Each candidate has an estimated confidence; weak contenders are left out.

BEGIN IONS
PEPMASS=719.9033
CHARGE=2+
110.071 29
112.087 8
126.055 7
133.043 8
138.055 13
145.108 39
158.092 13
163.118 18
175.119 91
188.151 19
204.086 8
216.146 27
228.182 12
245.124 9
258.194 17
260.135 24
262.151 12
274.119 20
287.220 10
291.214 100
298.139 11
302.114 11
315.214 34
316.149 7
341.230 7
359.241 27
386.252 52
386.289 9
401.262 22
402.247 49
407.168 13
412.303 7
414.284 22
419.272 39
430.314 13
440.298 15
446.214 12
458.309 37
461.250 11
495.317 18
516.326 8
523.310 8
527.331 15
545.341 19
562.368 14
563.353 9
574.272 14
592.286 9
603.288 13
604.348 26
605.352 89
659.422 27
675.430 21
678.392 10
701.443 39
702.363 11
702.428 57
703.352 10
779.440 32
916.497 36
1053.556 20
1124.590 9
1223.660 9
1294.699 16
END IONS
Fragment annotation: 175.12 -> y(1), 678.39 -> y(6), 779.44 -> y(7), 916.50 -> y(8), 1053.56 -> y(9), 1124.59 -> y(10), 1223.66 -> y(11), 216.15 -> b(1), 315.21 -> b(2), 386.25 -> b(3), 523.31 -> b(4), 158.09 -> y(1)-NH3, 188.15 -> a(1), 287.22 -> a(2), 495.32 -> a(4), 110.07 -> Imm-H, 112.09 -> Imm-R-NH3, 145.11 -> cleaved tag
Ranking: {"(+144.10)-AVAHHTTAAFIR": 0.99}
Modified residues: an iTRAQ 4-plex tag on the N-terminus
Calculated monoisotopic mass: 1437.7963 Da
Error: -2.9 ppm
Share of listed intensity explained: 33%
Cleavages seen: 7 of 11
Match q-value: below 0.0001
Protein match: 26S proteasome regulatory subunit 6B (Psmc4, P54775)
Species: Mus musculus

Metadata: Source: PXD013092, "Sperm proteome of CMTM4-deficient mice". The analysed material came from Mus musculus. Conditions of this sample: material: sperm; itraq mix: Cmtm4 knockout and wild type. Proteolysis: trypsin. Which instrument? Q Exactive.